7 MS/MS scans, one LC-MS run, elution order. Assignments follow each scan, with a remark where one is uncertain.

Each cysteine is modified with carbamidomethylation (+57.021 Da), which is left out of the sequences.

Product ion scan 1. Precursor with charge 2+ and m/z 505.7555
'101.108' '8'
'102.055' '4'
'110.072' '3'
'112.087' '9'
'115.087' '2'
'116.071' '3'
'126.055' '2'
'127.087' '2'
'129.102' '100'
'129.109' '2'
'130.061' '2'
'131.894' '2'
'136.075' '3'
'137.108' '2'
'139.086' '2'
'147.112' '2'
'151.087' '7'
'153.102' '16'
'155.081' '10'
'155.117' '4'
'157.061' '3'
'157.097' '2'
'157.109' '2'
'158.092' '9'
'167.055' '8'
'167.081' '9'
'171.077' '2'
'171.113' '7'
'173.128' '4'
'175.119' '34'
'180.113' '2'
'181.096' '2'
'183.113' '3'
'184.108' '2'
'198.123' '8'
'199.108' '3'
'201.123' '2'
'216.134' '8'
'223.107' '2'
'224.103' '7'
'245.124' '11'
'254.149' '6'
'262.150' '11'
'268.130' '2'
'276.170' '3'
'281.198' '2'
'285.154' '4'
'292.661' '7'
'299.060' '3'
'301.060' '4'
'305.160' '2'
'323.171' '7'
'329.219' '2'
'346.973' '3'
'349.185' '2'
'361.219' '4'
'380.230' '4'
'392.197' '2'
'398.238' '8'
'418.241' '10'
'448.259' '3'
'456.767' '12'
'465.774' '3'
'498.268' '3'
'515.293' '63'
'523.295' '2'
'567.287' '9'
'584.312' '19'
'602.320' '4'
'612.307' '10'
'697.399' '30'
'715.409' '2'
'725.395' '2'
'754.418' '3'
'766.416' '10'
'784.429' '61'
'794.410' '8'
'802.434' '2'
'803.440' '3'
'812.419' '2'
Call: KSLS[+79.9663]PGVSR [99%]
Ion assignments: int. GV-CO (129.102) | y5 (515.293) | y8-H3PO4 (784.429) | y1 (175.119) | y7-H3PO4 (697.399) | y6-H3PO4 (584.312) | p-H3PO4 2+ (456.767) | y2 (262.150) | y2-NH3 (245.124) | int. PG (155.081) | y4 (418.241) | y1-NH3 (158.092) | imm R-NH3 (112.087) | a1 (101.108) | b2 (216.134) | b4-H3PO4 (398.238) | b2-H2O (198.123) | y6-H3PO4 2+ (292.661) | int. PGV (254.149) | y3 (361.219) | int. SL-CO (173.128) | int. SL-H2O (183.113) | b2-NH3 (199.108) | y5-NH3 (498.268) | y1-H2O (157.109) | int. GV (157.097) | b3 (329.219) | int. SL (201.123) | int. PG-CO (127.087)

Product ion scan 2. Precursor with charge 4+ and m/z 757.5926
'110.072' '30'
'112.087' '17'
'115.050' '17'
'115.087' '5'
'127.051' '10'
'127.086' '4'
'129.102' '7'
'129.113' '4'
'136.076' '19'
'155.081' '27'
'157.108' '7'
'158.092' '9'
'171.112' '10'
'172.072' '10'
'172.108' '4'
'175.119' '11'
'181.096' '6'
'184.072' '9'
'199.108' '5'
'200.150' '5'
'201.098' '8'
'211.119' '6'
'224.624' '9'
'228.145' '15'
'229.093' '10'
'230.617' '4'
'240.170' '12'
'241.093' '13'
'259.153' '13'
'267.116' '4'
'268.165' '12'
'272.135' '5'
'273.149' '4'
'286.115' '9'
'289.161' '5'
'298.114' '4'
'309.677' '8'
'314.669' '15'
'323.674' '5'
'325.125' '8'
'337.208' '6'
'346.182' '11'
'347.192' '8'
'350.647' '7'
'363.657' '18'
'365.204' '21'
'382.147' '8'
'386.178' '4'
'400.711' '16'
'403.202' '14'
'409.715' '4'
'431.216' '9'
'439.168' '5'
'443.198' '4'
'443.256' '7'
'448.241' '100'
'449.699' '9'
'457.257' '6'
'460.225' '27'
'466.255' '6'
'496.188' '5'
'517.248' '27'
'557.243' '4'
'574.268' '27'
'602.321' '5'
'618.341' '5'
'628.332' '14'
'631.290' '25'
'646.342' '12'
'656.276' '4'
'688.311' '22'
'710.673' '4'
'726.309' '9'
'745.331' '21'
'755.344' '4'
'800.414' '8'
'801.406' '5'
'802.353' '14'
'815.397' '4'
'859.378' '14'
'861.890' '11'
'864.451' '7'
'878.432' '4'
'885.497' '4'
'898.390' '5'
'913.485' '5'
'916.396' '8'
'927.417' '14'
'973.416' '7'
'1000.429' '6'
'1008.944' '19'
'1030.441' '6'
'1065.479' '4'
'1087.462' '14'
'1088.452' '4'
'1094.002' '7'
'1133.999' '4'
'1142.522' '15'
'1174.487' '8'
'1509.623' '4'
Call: RAHT[+79.9663]PTPGIYMGRPTHSGGGGGGGGGGGGGGGGR [60%]; else RAHTPT[+79.9663]PGIYMGRPTHSGGGGGGGGGGGGGGGGR [40%]
Ion assignments, assuming the first: b4-H3PO4 (448.241) | imm H (110.072) | y7 (517.248) | int. PG (155.081) | y8 (574.268) | y6 (460.225) | y9 (631.290) | y10 (688.311) | b3 (365.204) | y11 (745.331) | imm Y (136.076) | y25 2+ (1008.944) | b6-H2O 2+ (363.657) | int. GG (115.050) | imm R-NH3 (112.087) | b8-H3PO4 2+ (400.711) | y28 2+ (1142.522) | b2 (228.145) | y12 (802.353) | y17 (1087.462) | y24 2+ (927.417) | y5 (403.202) | y13 (859.378) | int. PGI (268.165) | b6-H3PO4 (646.342) | y4 (346.182) | y1 (175.119) | y23 2+ (861.890) | int. GI (171.112) | int. GGGG (229.093) | int. GGG (172.072) | b8 2+ (449.699) | b4-H3PO4 2+ (224.624) | b6-H2O (726.309) | y1-NH3 (158.092) | b3-H2O (347.192) | y14 (916.396) | y18 (1174.487) | b8-H3PO4 (800.414) | y27 2+ (1094.002) | y15 (973.416) | y1-H2O (157.108) | a3 (337.208) | b9-H3PO4 2+ (457.257) | int. PT-H2O (181.096) | y16 (1030.441) | b2-NH3 (211.119) | y25-NH3 2+ (1000.429) | b6-H3PO4 2+ (323.674) | b8 (898.390) | y3 (289.161) | int. PT (199.108) | a2 (200.150) | y3-NH3 (272.135) | y6-NH3 (443.198) | y8-NH3 (557.243) | int. PG-CO (127.086) | y19 2+ (656.276) | b5-H3PO4 2+ (273.149) | y5-NH3 (386.178) | y26 2+ (1065.479) | a1 (129.113) | y28-NH3 2+ (1133.999) | y6 2+ (230.617)

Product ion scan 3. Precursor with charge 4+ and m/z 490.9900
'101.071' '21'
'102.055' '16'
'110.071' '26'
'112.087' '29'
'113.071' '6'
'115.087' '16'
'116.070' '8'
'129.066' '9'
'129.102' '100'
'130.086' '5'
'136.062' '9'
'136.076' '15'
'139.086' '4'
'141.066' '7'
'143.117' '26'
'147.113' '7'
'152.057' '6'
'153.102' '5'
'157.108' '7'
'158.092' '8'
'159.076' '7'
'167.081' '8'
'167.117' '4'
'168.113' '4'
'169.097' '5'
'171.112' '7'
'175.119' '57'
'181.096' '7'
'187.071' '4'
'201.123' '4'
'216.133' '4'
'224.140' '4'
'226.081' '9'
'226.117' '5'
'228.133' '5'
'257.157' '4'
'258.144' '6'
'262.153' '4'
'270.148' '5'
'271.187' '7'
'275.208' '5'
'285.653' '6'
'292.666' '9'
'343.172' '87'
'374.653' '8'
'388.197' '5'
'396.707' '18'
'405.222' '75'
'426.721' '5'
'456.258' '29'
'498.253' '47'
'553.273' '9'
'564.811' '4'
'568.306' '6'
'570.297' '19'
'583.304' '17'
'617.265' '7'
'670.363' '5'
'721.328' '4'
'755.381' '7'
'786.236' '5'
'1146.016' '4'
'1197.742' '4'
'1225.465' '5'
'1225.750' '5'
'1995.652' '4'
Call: RADLNQGIGEPQS[+79.9663]PSRR [75%]; else RADLNQGIGEPQSPS[+79.9663]RR [25%]
Ion assignments, assuming the first: b3 (343.172) | y7-H3PO4 2+ (405.222) | y1 (175.119) | y9-H3PO4 2+ (498.253) | b4 (456.258) | imm R-NH3 (112.087) | int. GI-CO (143.117) | imm Q (101.071) | b5 (570.297) | y11-H3PO4 2+ (583.304) | imm E (102.055) | y5-H3PO4 2+ (292.666) | b5-NH3 (553.273) | y1-NH3 (158.092) | int. AD-CO (159.076) | int. GI (171.112) | y1-H2O (157.108) | b7 (755.381) | b5 2+ (285.653) | int. LN (228.133) | int. PQ (226.117) | int. AD (187.071)

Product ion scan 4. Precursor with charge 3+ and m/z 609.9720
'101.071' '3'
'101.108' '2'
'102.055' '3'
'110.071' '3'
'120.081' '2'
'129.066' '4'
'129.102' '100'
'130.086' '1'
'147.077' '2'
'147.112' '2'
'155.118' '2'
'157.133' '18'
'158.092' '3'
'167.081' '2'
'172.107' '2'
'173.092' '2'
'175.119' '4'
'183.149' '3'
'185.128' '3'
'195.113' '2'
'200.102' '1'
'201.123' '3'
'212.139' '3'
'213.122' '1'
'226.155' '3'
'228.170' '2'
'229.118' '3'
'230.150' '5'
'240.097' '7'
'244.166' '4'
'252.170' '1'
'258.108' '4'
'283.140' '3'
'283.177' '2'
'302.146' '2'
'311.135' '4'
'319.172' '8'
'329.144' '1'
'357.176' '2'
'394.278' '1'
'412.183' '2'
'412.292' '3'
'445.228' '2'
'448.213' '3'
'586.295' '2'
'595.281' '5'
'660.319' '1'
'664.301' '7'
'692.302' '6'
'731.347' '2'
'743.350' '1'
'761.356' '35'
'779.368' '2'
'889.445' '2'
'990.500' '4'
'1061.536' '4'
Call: AIKVEQATKPS[+79.9663]FESGR [98%]
Ion assignments: y7-H3PO4 (761.356) | a2 (157.133) | y3 (319.172) | y6-H3PO4 (664.301) | y5 (595.281) | y9-H3PO4 (990.500) | y1 (175.119) | y10-H3PO4 (1061.536) | int. EQA-H2O (311.135) | imm E (102.055) | b2 (185.128) | b4 (412.292) | y1-NH3 (158.092) | y4 (448.213) | imm Q (101.071) | int. VEQ (357.176) | y8-H3PO4 (889.445) | y3-NH3 (302.146) | y8-H3PO4 2+ (445.228) | imm F (120.081) | imm K (101.108) | y15 3+ (586.295) | int. EQA (329.144) | b4-H2O (394.278)

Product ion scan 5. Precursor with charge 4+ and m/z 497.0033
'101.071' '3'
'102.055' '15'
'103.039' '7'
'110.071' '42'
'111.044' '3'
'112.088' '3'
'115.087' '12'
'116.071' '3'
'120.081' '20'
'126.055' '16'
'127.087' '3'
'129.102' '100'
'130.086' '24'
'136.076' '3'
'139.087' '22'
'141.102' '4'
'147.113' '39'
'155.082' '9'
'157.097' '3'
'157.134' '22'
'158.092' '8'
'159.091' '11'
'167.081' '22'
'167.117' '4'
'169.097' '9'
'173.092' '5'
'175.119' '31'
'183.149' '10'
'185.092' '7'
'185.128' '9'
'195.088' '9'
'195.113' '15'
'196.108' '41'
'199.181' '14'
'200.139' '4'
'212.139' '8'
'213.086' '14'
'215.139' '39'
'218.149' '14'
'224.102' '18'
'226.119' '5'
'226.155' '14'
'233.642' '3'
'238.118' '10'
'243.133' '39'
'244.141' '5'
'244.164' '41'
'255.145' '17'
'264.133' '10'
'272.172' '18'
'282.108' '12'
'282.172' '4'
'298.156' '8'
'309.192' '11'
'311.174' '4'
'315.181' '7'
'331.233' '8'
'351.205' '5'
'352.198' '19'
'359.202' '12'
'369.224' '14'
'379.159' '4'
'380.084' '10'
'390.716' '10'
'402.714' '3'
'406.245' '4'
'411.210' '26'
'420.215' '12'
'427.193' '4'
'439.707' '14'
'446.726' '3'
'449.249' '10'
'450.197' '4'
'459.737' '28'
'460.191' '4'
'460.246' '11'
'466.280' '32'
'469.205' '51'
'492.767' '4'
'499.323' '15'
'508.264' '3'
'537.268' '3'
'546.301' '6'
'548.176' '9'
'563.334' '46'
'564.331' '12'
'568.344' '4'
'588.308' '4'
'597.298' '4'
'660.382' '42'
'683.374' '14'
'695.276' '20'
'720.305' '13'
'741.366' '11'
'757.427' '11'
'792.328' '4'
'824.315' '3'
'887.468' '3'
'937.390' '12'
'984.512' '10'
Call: LESTS[+79.9663]PKGGPPPPPPPPPR [80%]; else LEST[+79.9663]SPKGGPPPPPPPPPR [10%]; else LES[+79.9663]TSPKGGPPPPPPPPPR [10%]
Ion assignments, assuming the first: b9 2+ (469.205) | y5 (563.334) | y6 (660.382) | a2 (215.139) | b2 (243.133) | y4 (466.280) | y1 (175.119) | y3-NH3 (352.198) | y2 (272.172) | y2-NH3 (255.145) | imm E (102.055) | y3 (369.224) | b9 (937.390) | b9-H3PO4 2+ (420.215) | y7 (757.427) | y4-NH3 (449.249) | y1-NH3 (158.092) | y5-NH3 (546.301) | y5 2+ (282.172) | y4 2+ (233.642) | imm R-NH3 (112.088) | y18-H3PO4 2+ (887.468)

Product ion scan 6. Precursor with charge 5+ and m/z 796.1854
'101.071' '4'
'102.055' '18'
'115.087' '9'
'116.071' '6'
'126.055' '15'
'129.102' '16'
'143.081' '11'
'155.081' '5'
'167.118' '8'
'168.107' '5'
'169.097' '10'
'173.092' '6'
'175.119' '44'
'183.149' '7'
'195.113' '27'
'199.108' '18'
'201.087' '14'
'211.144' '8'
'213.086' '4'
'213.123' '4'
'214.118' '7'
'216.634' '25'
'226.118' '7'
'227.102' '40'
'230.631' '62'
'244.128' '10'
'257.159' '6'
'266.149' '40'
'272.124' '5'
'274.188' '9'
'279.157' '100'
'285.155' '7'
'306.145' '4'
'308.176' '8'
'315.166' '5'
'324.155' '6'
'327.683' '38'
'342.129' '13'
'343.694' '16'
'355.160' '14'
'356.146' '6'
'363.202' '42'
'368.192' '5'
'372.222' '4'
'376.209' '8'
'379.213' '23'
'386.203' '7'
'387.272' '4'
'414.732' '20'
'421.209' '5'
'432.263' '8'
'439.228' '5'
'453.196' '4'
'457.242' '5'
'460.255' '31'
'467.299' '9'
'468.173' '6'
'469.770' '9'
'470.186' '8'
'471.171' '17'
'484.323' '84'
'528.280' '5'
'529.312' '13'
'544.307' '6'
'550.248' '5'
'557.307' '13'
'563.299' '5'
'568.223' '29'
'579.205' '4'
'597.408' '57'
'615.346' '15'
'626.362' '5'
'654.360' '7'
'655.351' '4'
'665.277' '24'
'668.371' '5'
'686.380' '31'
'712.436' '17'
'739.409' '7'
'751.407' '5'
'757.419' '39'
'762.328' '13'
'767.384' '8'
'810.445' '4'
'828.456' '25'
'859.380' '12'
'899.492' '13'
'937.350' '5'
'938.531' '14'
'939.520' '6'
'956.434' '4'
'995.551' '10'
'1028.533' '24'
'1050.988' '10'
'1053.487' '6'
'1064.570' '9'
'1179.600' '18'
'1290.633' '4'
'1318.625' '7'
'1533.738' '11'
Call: KTAATAAAAAAEPPAPPPPPPPEEDPEQDS[+79.9663]GPEDLPLVR [99%]
Ion assignments: y4 (484.323) | y5 (597.408) | y1 (175.119) | int. PPAP (363.202) | int. PPA (266.149) | b9 (757.419) | int. PPAPP (460.255) | b8 (686.380) | int. PPEED (568.223) | b10 (828.456) | int. PPPEED (665.277) | b12 (1028.533) | b9 2+ (379.213) | b10 2+ (414.732) | imm E (102.055) | y11-H3PO4 (1179.600) | int. PEED (471.171) | y6 (712.436) | b8 2+ (343.694) | b7 (615.346) | y8 (938.531) | int. PEQ (355.160) | b11 (899.492) | int. EDP (342.129) | int. PPAPPP (557.307) | y14-H3PO4 (1533.738) | int. TAA (244.128) | y19-H3PO4 2+ (1050.988) | y9 (995.551) | y2 (274.188) | y8 2+ (469.770) | y10-H3PO4 (1064.570) | y4-NH3 (467.299) | b7 2+ (308.176) | int. DPEQ (470.186) | y14-H3PO4 2+ (767.384) | int. TAA-H2O (226.118) | int. AAAA (285.155) | b9-H2O (739.409) | int. AAA (214.118) | b6 (544.307) | int. EPP (324.155) | y2-NH3 (257.159) | int. PEE (356.146) | int. PPPEE (550.248) | int. PPPE (421.209) | b8-H2O (668.371) | b13 2+ (563.299) | int. AATA (315.166) | int. AAE (272.124) | imm Q (101.071) | b4 (372.222) | y3 (387.272) | b10-H2O (810.445) | int. PPEE (453.196) | b2-NH3 (213.123) | int. EPP-H2O (306.145)

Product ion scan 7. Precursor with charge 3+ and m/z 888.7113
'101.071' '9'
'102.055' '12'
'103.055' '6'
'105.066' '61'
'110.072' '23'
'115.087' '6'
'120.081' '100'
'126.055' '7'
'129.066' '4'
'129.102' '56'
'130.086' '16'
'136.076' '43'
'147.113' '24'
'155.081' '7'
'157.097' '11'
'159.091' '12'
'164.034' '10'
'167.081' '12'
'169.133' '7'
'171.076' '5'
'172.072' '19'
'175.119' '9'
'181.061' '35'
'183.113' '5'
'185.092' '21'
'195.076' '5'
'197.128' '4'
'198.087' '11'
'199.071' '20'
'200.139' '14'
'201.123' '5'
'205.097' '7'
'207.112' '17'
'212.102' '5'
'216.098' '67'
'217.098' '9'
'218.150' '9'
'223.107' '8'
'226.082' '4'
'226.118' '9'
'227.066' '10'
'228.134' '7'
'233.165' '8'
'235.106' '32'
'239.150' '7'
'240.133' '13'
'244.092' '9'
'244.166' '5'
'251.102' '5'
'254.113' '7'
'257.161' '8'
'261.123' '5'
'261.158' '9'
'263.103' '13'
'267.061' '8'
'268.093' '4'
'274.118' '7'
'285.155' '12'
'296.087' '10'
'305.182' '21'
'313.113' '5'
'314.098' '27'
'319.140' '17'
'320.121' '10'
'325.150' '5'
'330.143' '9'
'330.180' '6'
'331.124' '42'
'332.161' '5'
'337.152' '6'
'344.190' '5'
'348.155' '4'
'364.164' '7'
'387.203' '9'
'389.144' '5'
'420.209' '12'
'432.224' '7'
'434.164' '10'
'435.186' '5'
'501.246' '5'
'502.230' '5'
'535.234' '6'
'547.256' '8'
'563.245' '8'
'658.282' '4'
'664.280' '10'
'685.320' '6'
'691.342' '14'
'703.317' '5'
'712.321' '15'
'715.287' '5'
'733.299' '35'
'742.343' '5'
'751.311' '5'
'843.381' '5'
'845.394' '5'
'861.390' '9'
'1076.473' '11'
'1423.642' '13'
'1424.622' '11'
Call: SQDFGNLFSFPSYSQKS[+79.9663]EDDSAK [45%]; else SQDFGNLFSFPSYS[+79.9663]QKSEDDSAK [40%]; else SQDFGNLFSFPS[+79.9663]YSQKSEDDSAK [10%]
Ion assignments, assuming the first: imm F (120.081) | b2 (216.098) | y1-H2O (129.102) | imm Y (136.076) | b3 (331.124) | y7-H3PO4 (733.299) | b3-NH3 (314.098) | y1 (147.113) | y3 (305.182) | b2-NH3 (199.071) | int. FGN (319.140) | y1-NH3 (130.086) | y13-H3PO4 2+ (712.321) | int. PSYSQK (691.342) | y2-H2O (200.139) | y13-H3PO4 (1423.642) | int. GNL (285.155) | imm E (102.055) | y4 (420.209) | b2-H2O (198.087) | y6 (664.280) | int. DFGN (434.164) | y8-H3PO4 (861.390) | imm Q (101.071) | int. PSY-H2O (330.143) | y2 (218.150) | int. PSYSQ (563.245) | int. FGNL (432.224) | y5 (535.234) | int. SFP (332.161) | y2-NH3 (201.123) | int. PSYS (435.186) | b3-H2O (313.113) | int. SQK (344.190) | int. PSY (348.155)

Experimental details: Biological source: Homo sapiens. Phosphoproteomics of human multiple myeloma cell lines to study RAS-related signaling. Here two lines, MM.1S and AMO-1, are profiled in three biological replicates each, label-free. The sample: health: multiple myeloma; strain: MM.1S; extract: phosphopeptide enrichment (Fe3+-IMAC). The digestion used trypsin. Peptides were fragmented with HCD and the spectra were recorded on Q Exactive Plus.